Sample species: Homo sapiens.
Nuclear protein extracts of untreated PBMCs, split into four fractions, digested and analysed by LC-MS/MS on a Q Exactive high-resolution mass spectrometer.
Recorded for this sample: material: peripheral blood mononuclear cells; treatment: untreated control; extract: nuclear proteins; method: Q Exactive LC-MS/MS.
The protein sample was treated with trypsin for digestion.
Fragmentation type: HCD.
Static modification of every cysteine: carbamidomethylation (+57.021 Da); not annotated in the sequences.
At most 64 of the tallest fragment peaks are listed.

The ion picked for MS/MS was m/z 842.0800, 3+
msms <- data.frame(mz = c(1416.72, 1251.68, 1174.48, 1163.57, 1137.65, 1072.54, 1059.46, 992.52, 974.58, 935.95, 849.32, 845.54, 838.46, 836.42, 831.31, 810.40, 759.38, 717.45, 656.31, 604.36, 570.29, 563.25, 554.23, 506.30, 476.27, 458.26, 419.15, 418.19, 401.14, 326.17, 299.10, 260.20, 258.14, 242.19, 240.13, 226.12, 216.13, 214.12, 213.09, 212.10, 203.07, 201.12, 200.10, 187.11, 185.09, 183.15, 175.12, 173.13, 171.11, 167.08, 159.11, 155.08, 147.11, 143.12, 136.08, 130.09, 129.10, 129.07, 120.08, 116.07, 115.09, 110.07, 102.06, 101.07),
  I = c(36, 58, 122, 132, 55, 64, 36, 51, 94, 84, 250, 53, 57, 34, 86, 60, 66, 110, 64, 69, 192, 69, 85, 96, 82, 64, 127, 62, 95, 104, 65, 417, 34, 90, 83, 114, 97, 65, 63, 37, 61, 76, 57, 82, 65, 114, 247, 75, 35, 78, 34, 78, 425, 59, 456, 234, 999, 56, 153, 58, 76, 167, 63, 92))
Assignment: GGSDDSSKDPIDVNYEKLKTDIK (prob. 90%)
Modified residues: none; Error: -6.3 ppm; Share of listed intensity explained: 54%; Bond coverage: 12 of 22; Organism: Homo sapiens; Measured neutral mass: 2523.218 Da; Order not shown by the fragments: G1-D9, P10-I11, T20-D21
Marked peaks: y1-H2O+ 129.10, imm(Y) 136.08, y1+ 147.11, y2+ 260.20, b9+ 849.32, y1-NH3+ 130.09, b12+ 1174.48, y6+ 717.45, int DPI 326.17, y8+ 974.58, y2-H2O+ 242.19, b9-H2O+ 831.31, y4+ 476.27, y5+ 604.36, b4-H2O+ 299.10, y4-H2O+ 458.26, imm(E) 102.06, int DSSK 418.19, y10+ 1251.68, y14++ 838.46, y9+ 1137.65, y7+ 845.54, b11+ 1059.46